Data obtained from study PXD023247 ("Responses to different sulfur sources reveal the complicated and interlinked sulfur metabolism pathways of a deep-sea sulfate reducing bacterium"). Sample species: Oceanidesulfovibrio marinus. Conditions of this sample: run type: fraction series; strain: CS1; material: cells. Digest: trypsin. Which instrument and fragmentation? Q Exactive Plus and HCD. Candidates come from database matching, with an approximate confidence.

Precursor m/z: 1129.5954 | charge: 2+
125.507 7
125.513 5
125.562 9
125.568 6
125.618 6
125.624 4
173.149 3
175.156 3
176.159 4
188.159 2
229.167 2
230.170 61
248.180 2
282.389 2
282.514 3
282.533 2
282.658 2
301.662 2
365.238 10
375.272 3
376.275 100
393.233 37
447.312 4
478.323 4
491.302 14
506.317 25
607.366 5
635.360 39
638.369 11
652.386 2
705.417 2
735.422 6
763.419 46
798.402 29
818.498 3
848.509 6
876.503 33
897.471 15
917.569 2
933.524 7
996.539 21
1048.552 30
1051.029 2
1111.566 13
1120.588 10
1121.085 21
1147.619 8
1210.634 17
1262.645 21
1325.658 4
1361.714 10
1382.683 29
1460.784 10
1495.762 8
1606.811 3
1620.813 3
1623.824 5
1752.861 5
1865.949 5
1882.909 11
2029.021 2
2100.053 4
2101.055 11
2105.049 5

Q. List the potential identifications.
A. [TMT6plex]-YLEQIGDVDVVC[Carbamidomethyl]FDK[TMT6plex]
Estimated confidence: 99%

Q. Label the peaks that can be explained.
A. y1 at 376.275 | y2 at 491.302 | y3 at 638.369 | y4 at 798.402 | y5 at 897.471 | y6 at 996.539 | y7 at 1111.566 | y8 at 1210.634 | y9 at 1325.658 | y10 at 1382.683 | y11 at 1495.762 | y12 at 1623.824 | y13 at 1752.861 | y14 at 1865.949 | b1 at 393.233 | b2 at 506.317 | b3 at 635.360 | b4 at 763.419 | b5 at 876.503 | b6 at 933.524 | b7 at 1048.552 | b8 at 1147.619 | b9 at 1262.645 | b10 at 1361.714 | b11 at 1460.784 | b12 at 1620.813 | b14 at 1882.909 | y12-NH3 at 1606.811 | a1 at 365.238 | a2 at 478.323 | a3 at 607.366 | a4 at 735.422 | a5 at 848.509 | precursor-H2O²⁺ at 1120.588 | precursor-NH3²⁺ at 1121.085 | whole tag at 230.170